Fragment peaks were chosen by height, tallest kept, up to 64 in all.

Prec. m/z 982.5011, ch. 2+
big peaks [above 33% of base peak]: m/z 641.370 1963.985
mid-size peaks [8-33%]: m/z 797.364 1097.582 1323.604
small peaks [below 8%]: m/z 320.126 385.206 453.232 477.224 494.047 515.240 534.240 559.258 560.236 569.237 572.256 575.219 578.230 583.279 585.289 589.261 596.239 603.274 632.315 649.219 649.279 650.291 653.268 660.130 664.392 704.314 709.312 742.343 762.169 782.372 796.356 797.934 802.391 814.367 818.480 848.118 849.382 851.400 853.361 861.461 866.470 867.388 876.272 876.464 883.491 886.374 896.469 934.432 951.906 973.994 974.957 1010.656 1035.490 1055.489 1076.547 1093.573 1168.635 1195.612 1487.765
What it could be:
  LSEM(+15.99)TAFADVLEPQQIR (0.90)
Calculated monoisotopic mass: 1962.9721 Da | Matched intensity: 27% | Source protein: Cbb3-type cytochrome c oxidase subunit (ccoP, Q57F00) | Protein positions: 170-186 | Stretches of unproven order: L1-M4, T5-A6, D9-V10, L11-E12, P13-R17
Interpreted peaks: 320.126 -> int(M(+15.99)TA); 560.236 -> b5-H2O; 641.370 -> y5; 649.279 -> b6; 796.356 -> b7; 849.382 -> b8-H2O; 866.470 -> y7-NH3; 867.388 -> b8; 883.491 -> y7; 973.994 -> precursor-NH3²⁺; 1097.582 -> y9; 1168.635 -> y10; 1323.604 -> b12; 1487.765 -> y13

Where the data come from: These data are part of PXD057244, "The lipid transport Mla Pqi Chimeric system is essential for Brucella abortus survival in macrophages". Biological source: Brucella abortus. The sample: material: cell lysate; extract: Strep-tag affinity pull-down of MpcA (MagStrep XT beads). Enzyme used for proteolysis: trypsin. The spectra were recorded on timsTOF Pro.